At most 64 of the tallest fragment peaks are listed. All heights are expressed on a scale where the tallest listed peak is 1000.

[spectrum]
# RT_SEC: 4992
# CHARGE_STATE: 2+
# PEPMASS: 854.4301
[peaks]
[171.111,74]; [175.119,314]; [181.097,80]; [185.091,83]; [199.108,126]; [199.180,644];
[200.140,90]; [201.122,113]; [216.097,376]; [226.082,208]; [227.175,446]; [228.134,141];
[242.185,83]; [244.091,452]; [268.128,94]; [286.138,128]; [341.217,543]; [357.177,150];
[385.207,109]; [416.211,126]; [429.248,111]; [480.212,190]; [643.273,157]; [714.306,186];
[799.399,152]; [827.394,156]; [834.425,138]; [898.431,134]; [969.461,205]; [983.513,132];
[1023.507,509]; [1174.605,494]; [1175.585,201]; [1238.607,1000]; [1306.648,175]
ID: unknown
Measured neutral mass: 1706.846 Da

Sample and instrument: Peptides were produced with trypsin as the protease. Instrument used: Q Exactive.